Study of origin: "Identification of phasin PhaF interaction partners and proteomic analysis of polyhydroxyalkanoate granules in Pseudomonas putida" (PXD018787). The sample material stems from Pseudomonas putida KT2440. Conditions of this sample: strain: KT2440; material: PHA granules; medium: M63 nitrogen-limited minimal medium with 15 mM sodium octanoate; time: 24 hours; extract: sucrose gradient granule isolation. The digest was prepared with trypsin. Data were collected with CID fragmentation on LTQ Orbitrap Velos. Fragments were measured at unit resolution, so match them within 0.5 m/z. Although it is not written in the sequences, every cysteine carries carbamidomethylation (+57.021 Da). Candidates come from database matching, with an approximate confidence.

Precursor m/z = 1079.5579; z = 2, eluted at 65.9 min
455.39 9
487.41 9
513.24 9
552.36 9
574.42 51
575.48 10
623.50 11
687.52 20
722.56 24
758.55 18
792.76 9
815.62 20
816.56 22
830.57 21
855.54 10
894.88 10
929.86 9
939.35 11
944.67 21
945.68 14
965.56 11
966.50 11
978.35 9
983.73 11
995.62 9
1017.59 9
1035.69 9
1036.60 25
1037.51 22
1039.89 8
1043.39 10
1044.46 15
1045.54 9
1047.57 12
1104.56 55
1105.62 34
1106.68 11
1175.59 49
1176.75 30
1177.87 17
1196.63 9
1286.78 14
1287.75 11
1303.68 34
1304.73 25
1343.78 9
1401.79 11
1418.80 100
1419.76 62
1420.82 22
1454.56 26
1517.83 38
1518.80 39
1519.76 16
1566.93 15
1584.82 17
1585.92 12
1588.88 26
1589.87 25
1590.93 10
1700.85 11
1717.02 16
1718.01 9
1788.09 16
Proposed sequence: no confident match